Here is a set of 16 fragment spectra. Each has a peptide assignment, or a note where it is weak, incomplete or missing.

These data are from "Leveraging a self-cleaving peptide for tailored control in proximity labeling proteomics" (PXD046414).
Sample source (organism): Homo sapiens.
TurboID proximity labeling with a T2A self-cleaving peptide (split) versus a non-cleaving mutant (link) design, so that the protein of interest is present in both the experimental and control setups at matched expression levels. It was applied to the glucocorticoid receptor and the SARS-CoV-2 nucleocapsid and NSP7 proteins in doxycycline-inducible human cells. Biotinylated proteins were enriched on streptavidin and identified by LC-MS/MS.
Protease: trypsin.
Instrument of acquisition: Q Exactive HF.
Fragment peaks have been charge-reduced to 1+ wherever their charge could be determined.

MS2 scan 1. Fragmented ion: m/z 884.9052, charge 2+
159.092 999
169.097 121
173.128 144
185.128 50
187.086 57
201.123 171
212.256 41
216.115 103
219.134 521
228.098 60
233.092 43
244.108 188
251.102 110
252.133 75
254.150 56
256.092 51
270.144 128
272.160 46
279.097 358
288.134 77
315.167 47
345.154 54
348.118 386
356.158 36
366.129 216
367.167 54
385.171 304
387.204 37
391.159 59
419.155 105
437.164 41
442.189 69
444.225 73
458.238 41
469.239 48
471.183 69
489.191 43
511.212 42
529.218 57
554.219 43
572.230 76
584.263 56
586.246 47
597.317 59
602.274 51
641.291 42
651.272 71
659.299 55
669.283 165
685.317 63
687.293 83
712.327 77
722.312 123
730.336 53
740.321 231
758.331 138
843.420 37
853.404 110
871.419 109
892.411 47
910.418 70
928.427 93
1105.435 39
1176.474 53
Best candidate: YDSAPATDGSGTALGWTV
Probability: 0.60
Alternative assignments: another sequence or form - 0.40
Peak annotations: imm W = 159.092, internal AP = 169.097, internal AL = 185.128, y_2-H2O = 201.123, internal GW-CO = 216.115, y_2 = 219.134, internal GW = 244.108, a_2 = 251.102, internal PAT-H2O = 252.133, internal PAT = 270.144, b_2 = 279.097, internal WT = 288.134, internal GWT = 345.154, b_3-H2O = 348.118, b_3 = 366.129, internal PATD = 385.171, y_3-H2O = 387.204, b_4-H2O = 419.155, b_4 = 437.164, y_4-H2O = 444.225, internal LGWT = 458.238, b_12-H2O = 1105.435, b_13-H2O = 1176.474

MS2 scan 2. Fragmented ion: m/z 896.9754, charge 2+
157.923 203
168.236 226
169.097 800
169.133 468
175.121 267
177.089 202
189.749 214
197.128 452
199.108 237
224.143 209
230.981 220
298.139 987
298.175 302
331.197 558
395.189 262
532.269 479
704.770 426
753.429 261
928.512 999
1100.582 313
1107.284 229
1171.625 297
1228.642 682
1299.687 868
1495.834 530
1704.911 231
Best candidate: PAEPVAGAATPSLVEQQK
Probability: 0.99
Peak annotations: b_2 = 169.097, internal PV-CO = 169.133, internal PV = 197.128, internal TP = 199.108, b_3 = 298.139, internal PSL = 298.175, b_4 = 395.189, y_4 = 532.269, y_8 = 928.512, y_10 = 1100.582, y_11 = 1171.625, y_12 = 1228.642, y_13 = 1299.687, y_15 = 1495.834

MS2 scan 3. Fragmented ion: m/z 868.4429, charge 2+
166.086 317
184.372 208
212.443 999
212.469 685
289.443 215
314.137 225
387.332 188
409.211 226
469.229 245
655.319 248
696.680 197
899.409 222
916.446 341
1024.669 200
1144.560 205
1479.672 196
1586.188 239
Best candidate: DPTLLDNFLDEIIAF
Probability: 0.90
Peak annotations: y_1 = 166.086, b_3 = 314.137, b_4-H2O = 409.211, b_8-NH3 = 899.409, b_8 = 916.446, b_10 = 1144.560

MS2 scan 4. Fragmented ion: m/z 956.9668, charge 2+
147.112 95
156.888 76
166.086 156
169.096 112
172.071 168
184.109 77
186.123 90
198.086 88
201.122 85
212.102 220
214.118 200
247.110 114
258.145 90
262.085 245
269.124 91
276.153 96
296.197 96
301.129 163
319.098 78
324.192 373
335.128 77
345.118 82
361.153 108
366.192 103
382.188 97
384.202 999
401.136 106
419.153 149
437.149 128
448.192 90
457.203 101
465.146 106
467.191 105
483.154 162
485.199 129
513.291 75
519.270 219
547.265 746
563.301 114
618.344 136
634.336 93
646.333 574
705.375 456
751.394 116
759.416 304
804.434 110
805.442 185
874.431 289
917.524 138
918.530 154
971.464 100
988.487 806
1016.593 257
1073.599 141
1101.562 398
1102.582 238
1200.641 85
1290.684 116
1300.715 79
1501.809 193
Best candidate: VFHYVLDNLVNVM[+15.9949]NGY
Probability: 0.99
Peak annotations: internal NG = 172.071, internal VN-CO = 186.123, internal VN = 214.118, internal VM[+15.9949] = 247.110, internal M[+15.9949]N = 262.085, internal HY = 301.129, internal NVM[+15.9949] = 361.153, b_3-H2O = 366.192, b_3 = 384.202, y_4-NH3 = 483.154, a_4 = 519.270, b_4 = 547.265, b_5 = 646.333, b_6 = 759.416, b_8-NH3 = 971.464, b_8 = 988.487, b_9 = 1101.562, b_10 = 1200.641

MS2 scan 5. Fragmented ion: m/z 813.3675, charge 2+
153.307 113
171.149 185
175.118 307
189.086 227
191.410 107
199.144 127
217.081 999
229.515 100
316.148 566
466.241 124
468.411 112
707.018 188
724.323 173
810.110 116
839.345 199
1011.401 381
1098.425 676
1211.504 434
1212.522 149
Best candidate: SEVVLSGDDEEYQR
Probability: 0.99
Peak annotations: internal VV-CO = 171.149, y_1 = 175.118, a_2 = 189.086, internal VV = 199.144, b_2 = 217.081, b_3 = 316.148, y_3 = 466.241, y_5 = 724.323, y_6 = 839.345, y_8 = 1011.401, y_9 = 1098.425, y_10 = 1211.504

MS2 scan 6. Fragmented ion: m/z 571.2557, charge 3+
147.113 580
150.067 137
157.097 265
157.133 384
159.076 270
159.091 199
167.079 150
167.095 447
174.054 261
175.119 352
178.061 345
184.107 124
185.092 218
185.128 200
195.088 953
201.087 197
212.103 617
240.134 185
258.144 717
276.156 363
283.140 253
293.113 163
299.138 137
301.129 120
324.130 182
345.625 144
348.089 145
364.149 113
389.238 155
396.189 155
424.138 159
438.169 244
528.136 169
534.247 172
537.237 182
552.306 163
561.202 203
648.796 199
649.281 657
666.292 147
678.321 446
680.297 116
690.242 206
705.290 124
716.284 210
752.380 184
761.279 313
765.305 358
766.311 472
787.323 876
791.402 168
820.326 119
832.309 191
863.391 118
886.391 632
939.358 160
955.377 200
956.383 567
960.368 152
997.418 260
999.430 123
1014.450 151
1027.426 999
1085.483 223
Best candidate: GHENVEAAQAEYIEK + an aluminium ion in place of three protons (+23.958 Da) (site open)
Probability: 0.90
Peak annotations: y_1 = 147.113, a_2 = 167.095, b_2 = 195.088, y_2-H2O = 258.144, y_2 = 276.156, b_3 = 324.130, b_6^2 = 345.625, internal AEY = 364.149, y_3 = 389.238, internal E[+23.9581]AAQ = 424.138, b_4 = 438.169, b_5 = 537.237, y_4 = 552.306, b_6 = 690.242, y_6 = 752.380, b_7 = 761.279, b_8 = 832.309, b_9 = 960.368

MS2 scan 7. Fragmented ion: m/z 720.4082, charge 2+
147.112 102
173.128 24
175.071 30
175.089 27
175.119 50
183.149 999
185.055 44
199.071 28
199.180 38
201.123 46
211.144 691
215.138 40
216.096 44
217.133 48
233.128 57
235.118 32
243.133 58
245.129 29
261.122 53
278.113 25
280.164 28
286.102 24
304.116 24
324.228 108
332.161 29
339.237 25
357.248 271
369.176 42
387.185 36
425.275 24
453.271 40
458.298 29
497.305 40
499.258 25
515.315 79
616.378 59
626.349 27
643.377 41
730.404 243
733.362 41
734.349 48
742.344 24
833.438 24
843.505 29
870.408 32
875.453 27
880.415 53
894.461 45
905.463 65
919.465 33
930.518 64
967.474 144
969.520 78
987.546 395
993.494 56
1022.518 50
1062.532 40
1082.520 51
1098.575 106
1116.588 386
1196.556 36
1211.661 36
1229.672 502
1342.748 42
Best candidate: PIIEGSISQGTPIK
Probability: 0.99
Peak annotations: y_1 = 147.112, internal SI-CO = 173.128, a_2 = 183.149, internal SI = 201.123, b_2 = 211.144, internal IE-CO = 215.138, internal SQ = 216.096, internal IE = 243.133, b_3 = 324.228, y_3-H2O = 339.237, y_3 = 357.248, internal IEGS = 387.185, a_4 = 425.275, b_4 = 453.271, y_4 = 458.298, y_5-H2O = 497.305, y_5 = 515.315, y_6-NH3 = 626.349, y_6 = 643.377, y_7 = 730.404, y_9 = 930.518, y_10 = 987.546, y_11-H2O = 1098.575, y_11 = 1116.588, y_12-H2O = 1211.661, y_12 = 1229.672, y_13 = 1342.748

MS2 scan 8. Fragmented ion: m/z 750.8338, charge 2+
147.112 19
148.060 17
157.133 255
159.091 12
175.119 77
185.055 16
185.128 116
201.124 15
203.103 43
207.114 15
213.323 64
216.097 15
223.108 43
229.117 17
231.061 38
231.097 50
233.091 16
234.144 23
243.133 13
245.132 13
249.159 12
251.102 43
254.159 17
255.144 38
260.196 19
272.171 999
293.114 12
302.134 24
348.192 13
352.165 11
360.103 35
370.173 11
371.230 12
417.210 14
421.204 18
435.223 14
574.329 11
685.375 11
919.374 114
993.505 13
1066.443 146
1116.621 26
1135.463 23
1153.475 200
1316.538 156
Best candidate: LAYSNGKDDEQNF
Probability: 0.70
Alternative assignments: another sequence or form - 0.30
Peak annotations: a_2 = 157.133, b_2 = 185.128, b_3 = 348.192, internal DDE = 360.103, b_4-H2O = 417.210, b_4 = 435.223, y_9 = 1066.443, y_10-H2O = 1135.463, y_10 = 1153.475, y_11 = 1316.538

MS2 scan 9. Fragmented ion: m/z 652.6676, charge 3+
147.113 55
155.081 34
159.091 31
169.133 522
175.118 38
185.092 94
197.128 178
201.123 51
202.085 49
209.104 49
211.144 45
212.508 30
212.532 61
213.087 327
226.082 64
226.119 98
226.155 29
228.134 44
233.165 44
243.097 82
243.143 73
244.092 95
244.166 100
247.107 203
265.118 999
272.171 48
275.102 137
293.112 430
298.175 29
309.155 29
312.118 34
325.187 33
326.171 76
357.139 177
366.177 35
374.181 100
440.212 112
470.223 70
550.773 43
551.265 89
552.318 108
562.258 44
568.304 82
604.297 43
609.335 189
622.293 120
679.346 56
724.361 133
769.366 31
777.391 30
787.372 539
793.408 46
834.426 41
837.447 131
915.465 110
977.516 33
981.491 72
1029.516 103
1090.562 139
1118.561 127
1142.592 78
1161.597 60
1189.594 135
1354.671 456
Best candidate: EYIPVPDINKPQSTHAF
Probability: 0.99
Peak annotations: a_2 = 265.118, b_2-H2O = 275.102, b_2 = 293.112, internal PDI = 326.171, y_3 = 374.181, internal PDIN = 440.212, y_5 = 562.258, internal PDINK = 568.304, internal PQSTHA = 622.293, y_7-H2O = 769.366, y_7 = 787.372, y_8 = 915.465, y_9 = 1029.516, y_10 = 1142.592, y_12 = 1354.671

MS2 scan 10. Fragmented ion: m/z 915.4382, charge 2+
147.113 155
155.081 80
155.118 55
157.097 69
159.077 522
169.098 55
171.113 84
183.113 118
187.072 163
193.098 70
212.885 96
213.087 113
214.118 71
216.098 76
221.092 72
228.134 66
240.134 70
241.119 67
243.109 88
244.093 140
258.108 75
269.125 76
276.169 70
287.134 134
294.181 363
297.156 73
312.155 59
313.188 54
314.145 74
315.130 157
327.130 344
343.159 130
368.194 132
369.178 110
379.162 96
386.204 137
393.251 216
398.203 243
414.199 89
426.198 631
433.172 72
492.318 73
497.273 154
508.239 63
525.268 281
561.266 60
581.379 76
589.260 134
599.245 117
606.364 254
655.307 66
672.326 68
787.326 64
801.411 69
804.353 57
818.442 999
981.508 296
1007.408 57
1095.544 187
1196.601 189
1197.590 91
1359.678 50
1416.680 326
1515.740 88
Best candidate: GAN[+0.9840]AVGYTNYPDNVVFK
Probability: 0.95
Peak annotations: y_1 = 147.113, a_3 = 216.098, internal AVG = 228.134, b_3 = 244.093, internal AN[+0.9840]A = 258.108, y_2-H2O = 276.169, a_4 = 287.134, y_2 = 294.181, internal NVV = 313.188, b_4 = 315.130, internal PDN = 327.130, internal N[+0.9840]AVG = 343.159, internal YTN = 379.162, a_5 = 386.204, y_3 = 393.251, b_5 = 414.199, internal PDNV = 426.198, y_4 = 492.318, internal PDNVV = 525.268, y_5 = 606.364, y_7-NH3 = 801.411, y_7 = 818.442, y_8 = 981.508, y_9 = 1095.544, y_10 = 1196.601, y_12 = 1416.680, y_13 = 1515.740

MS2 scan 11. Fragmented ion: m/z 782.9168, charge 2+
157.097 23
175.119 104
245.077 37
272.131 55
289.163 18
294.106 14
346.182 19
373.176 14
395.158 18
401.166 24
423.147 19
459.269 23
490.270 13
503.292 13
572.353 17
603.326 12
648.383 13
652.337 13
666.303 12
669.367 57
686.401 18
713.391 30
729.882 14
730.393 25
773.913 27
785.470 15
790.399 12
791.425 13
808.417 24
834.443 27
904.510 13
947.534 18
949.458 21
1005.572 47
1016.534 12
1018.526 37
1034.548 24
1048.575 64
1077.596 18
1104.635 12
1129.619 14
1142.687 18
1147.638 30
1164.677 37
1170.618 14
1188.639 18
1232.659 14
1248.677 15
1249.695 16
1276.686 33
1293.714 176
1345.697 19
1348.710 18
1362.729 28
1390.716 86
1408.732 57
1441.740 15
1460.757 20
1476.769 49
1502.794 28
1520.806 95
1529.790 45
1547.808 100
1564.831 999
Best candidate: GVDEVTIVNILTNR with a sodium ion in place of a proton (+21.982 Da) (unlocalised)
Probability: 0.90
Peak annotations: b_2 = 157.097, y_1 = 175.119, y_2 = 289.163, b_3 = 294.106, b_4 = 423.147, y_4 = 503.292, y_6-NH3 = 713.391, prec-H2O^2 = 773.913, b_9 = 949.458, y_10 = 1142.687, a_12 = 1248.677, b_12 = 1276.686, a_13 = 1362.729, b_13 = 1390.716, y_12 = 1408.732, prec = 1564.831

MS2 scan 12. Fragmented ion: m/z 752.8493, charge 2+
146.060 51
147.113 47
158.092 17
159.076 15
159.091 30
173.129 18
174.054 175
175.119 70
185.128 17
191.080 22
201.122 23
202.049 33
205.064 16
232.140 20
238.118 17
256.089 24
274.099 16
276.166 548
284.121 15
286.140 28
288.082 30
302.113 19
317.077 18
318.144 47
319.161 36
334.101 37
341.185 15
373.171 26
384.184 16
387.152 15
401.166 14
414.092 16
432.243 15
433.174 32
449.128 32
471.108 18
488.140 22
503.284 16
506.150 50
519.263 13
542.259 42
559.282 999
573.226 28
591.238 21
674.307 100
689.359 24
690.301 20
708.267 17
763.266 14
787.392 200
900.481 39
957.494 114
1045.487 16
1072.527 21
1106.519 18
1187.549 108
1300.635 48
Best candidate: M[+15.9949]GPPSQAMWALGDK
Probability: 0.90
Peak annotations: y_1 = 147.113, imm W = 159.091, b_2 = 205.064, b_3-CH4SO = 238.118, b_3 = 302.113, y_3 = 319.161, y_4 = 432.243, y_5 = 503.284, y_6 = 689.359, y_10 = 1106.519, y_12 = 1300.635

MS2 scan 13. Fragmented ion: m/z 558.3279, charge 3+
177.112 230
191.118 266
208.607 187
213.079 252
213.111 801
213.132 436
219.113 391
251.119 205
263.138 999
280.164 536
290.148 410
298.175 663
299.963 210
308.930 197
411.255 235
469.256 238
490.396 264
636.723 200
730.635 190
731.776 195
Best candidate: no confident match

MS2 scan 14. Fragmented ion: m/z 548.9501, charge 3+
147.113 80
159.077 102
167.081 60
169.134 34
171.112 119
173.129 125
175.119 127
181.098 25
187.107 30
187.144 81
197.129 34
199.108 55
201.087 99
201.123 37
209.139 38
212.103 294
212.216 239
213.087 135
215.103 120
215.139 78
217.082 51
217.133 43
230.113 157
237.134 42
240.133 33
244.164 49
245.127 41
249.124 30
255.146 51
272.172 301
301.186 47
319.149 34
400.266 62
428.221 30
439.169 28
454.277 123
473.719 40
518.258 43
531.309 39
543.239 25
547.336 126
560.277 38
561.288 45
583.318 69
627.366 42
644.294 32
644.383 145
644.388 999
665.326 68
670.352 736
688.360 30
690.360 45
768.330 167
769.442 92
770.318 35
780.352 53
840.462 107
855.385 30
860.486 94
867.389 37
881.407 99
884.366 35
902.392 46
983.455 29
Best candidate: TPTQTN[+0.9840]GSNVPFKPR
Probability: 0.90
Alternative assignments: TPTQ[+0.9840]TNGSNVPFKPR - 0.05
Localization is not certain.
Peak annotations for the leading candidate: a_2 = 171.112, y_1 = 175.119, b_2-H2O = 181.098, b_2 = 199.108, y_2-NH3 = 255.146, y_2 = 272.172, y_3 = 400.266, internal PTQTN[+0.9840] = 543.239, y_4 = 547.336, y_5-NH3 = 627.366, b_6 = 644.294, y_5 = 644.388, b_9-H2O = 884.366, b_9 = 902.392

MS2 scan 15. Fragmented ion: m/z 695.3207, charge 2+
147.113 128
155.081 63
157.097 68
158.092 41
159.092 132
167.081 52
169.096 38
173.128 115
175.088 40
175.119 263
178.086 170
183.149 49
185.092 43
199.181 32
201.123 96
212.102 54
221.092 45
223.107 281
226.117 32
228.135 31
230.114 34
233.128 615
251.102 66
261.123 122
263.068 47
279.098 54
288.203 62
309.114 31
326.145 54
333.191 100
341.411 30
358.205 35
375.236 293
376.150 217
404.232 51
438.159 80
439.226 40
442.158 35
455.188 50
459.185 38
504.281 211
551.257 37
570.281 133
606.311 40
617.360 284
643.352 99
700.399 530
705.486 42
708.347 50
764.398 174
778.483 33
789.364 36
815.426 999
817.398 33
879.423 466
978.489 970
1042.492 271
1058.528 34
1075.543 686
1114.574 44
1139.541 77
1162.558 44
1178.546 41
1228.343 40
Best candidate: YSPYDM[+15.9949]LESIR
Probability: 0.99
Peak annotations: y_1-NH3 = 158.092, y_1 = 175.119, a_2 = 223.107, b_2 = 251.102, y_2 = 288.203, y_3-NH3 = 358.205, y_3 = 375.236, internal PYD = 376.150, y_4 = 504.281, y_9^2 = 570.281, y_5 = 617.360, y_6-CH4SO = 700.399, y_6 = 764.398, y_7-CH4SO = 815.426, y_7 = 879.423, y_8-CH4SO = 978.489, y_8 = 1042.492, y_9-CH4SO = 1075.543, y_9 = 1139.541

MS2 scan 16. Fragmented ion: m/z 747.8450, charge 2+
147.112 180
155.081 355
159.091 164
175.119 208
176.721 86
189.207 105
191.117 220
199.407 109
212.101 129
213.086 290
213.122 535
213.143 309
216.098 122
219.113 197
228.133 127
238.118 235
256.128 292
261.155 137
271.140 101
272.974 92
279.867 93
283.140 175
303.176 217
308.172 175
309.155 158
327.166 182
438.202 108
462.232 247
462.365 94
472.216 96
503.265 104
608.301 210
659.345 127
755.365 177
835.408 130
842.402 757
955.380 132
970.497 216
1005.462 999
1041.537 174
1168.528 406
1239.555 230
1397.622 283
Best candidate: PGTAYYSFSATSSR
Probability: 0.99
Peak annotations: b_2 = 155.081, y_1 = 175.119, a_3 = 228.133, b_3-H2O = 238.118, b_3 = 256.128, b_4-H2O = 309.155, b_4 = 327.166, b_5-H2O = 472.216, y_5-H2O = 503.265, y_6 = 608.301, y_7 = 755.365, y_8 = 842.402, y_9 = 1005.462, y_10 = 1168.528, y_11 = 1239.555, y_13 = 1397.622